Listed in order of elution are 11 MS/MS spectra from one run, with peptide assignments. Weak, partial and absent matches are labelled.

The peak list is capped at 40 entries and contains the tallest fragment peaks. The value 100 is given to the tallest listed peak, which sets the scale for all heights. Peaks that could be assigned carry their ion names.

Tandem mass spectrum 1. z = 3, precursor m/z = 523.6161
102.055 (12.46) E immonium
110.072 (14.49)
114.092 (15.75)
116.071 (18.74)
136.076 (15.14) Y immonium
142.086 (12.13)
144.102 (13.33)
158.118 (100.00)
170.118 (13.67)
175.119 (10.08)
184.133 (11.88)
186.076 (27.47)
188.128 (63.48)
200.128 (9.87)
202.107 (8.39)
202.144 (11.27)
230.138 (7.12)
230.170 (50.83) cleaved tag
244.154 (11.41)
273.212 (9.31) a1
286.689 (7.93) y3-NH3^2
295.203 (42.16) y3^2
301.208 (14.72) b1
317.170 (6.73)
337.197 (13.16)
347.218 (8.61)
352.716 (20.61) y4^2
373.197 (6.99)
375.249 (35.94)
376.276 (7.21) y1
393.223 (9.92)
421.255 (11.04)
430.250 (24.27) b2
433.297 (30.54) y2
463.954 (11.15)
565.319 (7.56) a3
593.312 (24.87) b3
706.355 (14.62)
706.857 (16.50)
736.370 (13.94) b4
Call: [TMT6plex]-AEYE[Methyl]EDRGK[TMT6plex] 85%
Modifications: a TMT 6/10/11-plex tag on the N-terminus, methylation on E4 and a TMT 6/10/11-plex tag on K9; Explained intensity: 37%

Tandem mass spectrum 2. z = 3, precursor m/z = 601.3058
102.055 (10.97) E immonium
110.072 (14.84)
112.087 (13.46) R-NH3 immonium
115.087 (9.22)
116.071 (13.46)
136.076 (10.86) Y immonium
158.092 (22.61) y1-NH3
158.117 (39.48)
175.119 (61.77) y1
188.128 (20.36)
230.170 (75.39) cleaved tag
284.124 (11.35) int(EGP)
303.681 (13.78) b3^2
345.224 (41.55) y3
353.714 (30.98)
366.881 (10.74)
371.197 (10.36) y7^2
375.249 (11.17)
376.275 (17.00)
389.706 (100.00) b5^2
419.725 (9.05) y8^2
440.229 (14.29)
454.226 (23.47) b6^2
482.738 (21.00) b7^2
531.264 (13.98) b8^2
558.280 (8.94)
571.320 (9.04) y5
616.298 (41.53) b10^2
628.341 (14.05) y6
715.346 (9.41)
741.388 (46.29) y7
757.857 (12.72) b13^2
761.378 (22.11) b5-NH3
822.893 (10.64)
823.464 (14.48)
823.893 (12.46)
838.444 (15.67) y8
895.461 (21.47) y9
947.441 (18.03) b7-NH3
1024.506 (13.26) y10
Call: [TMT6plex]-GYRGDEGPP[Oxidation]GPEGLR 90%
Modifications: a TMT 6/10/11-plex tag on the N-terminus and oxidation on P9; Explained intensity: 73%

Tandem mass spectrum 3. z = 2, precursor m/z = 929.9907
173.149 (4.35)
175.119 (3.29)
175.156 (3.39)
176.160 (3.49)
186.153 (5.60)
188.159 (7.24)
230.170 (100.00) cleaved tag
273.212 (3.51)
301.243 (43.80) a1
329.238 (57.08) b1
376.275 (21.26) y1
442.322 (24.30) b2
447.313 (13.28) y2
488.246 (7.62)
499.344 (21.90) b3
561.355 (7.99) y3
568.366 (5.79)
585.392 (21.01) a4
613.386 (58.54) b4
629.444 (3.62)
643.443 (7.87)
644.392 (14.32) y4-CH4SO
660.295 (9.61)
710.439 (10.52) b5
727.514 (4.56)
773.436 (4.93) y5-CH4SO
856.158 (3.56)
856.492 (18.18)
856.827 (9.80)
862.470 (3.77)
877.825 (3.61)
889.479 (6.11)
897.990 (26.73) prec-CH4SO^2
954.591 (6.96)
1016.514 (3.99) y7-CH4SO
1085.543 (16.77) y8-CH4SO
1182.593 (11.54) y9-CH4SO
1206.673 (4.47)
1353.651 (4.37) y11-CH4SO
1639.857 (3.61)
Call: [TMT6plex]-VLGNPS[Dehydrated]NEEM[Oxidation]NAK[TMT6plex] 45%; else [TMT6plex]-VLGNPSNE[Dehydrated]EM[Oxidation]NAK[TMT6plex] 20%; else [TMT6plex]-VLGNPSNEE[Dehydrated]M[Oxidation]NAK[TMT6plex] 20%

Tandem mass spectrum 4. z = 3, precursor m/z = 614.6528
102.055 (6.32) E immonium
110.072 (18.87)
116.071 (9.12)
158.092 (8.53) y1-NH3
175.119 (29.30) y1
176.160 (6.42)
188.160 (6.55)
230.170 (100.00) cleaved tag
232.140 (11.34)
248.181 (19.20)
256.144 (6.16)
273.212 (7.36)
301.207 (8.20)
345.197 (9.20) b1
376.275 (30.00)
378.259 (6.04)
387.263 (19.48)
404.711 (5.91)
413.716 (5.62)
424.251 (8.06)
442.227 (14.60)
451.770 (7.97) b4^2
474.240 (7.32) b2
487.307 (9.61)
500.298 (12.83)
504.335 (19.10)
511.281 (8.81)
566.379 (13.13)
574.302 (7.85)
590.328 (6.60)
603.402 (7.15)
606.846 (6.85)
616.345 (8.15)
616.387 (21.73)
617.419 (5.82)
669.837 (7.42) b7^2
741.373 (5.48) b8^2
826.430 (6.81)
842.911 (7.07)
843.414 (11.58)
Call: [TMT6plex]-DEAK[TMT6plex]FEC[Carbamidomethyl]E[Methyl]VSR 30%; else [TMT6plex]-DEAK[TMT6plex]FE[Methyl]C[Carbamidomethyl]EVSR 10%

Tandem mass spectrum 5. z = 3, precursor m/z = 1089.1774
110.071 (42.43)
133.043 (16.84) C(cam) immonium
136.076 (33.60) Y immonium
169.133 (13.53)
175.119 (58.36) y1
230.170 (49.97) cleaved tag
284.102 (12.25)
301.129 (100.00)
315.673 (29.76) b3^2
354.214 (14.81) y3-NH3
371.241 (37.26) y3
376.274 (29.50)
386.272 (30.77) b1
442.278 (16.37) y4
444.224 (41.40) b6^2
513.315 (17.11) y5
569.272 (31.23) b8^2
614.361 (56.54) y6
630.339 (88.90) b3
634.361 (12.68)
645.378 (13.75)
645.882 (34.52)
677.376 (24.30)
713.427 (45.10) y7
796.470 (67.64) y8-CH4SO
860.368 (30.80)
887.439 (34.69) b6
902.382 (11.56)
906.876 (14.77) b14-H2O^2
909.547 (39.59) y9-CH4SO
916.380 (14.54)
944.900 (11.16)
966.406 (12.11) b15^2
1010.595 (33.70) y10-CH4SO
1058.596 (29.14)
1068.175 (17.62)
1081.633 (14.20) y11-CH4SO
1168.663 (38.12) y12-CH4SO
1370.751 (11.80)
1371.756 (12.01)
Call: [TMT6plex]-REDAGEYSC[Carbamidomethyl]TC[Carbamidomethyl]GSQTTSATLM[Oxidation]VTAAPVR via the M+1 peak 90%
Modifications: a TMT 6/10/11-plex tag on the N-terminus, carbamidomethylation on C9, carbamidomethylation on C11 and oxidation on M21; Explained intensity: 66%

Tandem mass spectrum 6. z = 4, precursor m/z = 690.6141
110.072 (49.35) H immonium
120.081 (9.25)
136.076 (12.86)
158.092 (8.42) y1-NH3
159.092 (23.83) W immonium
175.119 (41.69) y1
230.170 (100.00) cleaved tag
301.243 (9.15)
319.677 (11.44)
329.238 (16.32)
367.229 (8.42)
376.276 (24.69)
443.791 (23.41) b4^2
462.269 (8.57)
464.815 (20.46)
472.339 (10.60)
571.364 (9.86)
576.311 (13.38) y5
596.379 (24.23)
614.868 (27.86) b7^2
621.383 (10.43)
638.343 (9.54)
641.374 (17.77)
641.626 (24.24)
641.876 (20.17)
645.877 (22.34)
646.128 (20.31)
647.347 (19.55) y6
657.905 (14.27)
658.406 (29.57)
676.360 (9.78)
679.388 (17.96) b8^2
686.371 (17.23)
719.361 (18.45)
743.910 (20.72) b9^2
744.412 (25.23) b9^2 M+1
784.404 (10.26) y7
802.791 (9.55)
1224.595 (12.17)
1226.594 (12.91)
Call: [TMT6plex]-AK[TMT6plex]LDNLDEEWATEHASQVSR via the M+2 peak 90%
Modifications: a TMT 6/10/11-plex tag on the N-terminus and a TMT 6/10/11-plex tag on K2; Explained intensity: 48%

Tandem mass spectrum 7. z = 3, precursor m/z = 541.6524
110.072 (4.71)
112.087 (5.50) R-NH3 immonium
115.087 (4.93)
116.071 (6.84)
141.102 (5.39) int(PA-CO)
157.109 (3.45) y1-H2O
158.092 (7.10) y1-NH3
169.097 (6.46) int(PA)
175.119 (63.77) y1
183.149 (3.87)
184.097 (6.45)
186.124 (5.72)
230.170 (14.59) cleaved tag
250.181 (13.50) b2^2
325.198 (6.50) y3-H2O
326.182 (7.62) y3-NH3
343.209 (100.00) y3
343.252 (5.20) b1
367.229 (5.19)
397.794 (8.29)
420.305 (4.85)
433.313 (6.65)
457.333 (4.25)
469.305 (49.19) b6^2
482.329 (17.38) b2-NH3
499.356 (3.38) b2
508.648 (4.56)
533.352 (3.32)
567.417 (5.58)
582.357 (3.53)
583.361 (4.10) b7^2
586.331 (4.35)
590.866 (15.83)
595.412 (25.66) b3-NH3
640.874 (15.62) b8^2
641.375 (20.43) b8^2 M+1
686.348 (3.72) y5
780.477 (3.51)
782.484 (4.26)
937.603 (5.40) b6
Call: [TMT6plex]-LRLPLDK[Succinyl]DPAR 90%
Modifications: a TMT 6/10/11-plex tag on the N-terminus and succinylation on K7; Explained intensity: 78%

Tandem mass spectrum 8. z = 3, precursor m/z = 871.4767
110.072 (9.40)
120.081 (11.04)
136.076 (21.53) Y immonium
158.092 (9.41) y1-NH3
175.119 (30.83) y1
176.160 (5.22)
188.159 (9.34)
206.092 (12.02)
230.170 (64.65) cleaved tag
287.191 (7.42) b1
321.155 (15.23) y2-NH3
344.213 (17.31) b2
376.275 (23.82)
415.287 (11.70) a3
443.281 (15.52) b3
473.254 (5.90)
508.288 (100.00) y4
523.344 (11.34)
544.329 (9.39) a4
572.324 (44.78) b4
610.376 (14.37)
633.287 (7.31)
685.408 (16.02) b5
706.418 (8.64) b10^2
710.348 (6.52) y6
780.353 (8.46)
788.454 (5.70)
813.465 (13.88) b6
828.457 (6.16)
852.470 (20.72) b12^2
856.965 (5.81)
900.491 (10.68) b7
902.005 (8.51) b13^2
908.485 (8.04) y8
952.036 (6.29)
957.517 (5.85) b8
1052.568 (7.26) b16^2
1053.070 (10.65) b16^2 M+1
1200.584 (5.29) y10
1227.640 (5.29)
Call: [TMT6plex]-GGVELQSGPK[TMT6plex]YEVVSDGLYR via the M+1 peak 99%
Modifications: a TMT 6/10/11-plex tag on the N-terminus and a TMT 6/10/11-plex tag on K10; Explained intensity: 76%

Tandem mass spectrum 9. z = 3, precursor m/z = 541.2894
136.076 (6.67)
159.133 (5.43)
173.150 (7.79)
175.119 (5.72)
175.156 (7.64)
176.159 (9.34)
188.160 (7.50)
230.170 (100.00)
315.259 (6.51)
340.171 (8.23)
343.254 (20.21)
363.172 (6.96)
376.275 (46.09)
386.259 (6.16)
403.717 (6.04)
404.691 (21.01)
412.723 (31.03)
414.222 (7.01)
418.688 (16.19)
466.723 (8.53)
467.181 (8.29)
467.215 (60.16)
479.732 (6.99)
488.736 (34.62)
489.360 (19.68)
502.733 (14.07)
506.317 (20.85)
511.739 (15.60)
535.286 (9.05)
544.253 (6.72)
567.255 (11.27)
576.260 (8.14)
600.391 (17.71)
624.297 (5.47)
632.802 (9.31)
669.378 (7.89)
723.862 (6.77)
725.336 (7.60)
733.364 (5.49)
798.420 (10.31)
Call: unknown

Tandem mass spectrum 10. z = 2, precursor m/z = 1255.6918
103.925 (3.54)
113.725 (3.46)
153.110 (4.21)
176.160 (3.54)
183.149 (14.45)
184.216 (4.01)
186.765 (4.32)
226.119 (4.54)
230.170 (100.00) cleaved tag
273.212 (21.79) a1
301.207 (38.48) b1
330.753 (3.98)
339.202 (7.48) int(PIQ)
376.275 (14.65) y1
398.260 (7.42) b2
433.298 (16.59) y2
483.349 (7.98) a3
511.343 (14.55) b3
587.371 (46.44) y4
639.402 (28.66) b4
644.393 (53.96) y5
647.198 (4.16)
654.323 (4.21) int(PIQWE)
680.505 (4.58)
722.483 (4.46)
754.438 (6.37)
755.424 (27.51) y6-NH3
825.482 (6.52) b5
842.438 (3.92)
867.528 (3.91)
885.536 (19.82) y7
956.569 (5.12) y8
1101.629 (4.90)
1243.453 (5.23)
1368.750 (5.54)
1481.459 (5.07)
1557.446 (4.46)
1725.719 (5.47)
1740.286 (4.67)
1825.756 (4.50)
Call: [TMT6plex]-APIQWEERN[Deamidated]VTAIQGPGGK[TMT6plex] 85%
Modifications: a TMT 6/10/11-plex tag on the N-terminus, deamidation on N9 and a TMT 6/10/11-plex tag on K19; Explained intensity: 79%

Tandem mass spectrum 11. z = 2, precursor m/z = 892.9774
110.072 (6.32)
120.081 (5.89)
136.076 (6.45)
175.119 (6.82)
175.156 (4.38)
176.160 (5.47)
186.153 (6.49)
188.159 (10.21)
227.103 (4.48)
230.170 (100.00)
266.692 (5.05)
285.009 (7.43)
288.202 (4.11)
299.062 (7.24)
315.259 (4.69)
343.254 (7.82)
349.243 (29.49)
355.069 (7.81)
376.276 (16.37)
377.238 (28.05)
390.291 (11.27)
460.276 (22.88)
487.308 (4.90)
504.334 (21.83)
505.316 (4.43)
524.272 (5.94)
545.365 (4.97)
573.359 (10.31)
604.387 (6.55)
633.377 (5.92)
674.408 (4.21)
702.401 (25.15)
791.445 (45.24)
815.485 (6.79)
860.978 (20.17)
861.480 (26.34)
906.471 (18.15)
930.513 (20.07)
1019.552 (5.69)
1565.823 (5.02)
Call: unknown

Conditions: Taxonomy: Mus musculus. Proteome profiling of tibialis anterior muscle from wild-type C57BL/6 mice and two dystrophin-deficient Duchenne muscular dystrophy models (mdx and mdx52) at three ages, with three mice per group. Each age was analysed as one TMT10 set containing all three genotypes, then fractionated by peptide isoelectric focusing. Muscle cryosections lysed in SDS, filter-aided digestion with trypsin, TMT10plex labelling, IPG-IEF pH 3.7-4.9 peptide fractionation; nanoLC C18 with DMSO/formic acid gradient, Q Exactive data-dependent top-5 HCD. Recorded for this sample: strain: C57BL/6 background; material: tibialis anterior muscle; health: mixed: healthy and Duchenne muscular dystrophy models; multiplexed genotypes: wild type, mdx, mdx52 (3 mice each); fraction: IEF fraction 57. Peptides were generated by digestion with trypsin. For these measurements the instrument was Q Exactive and fragmentation was done by HCD.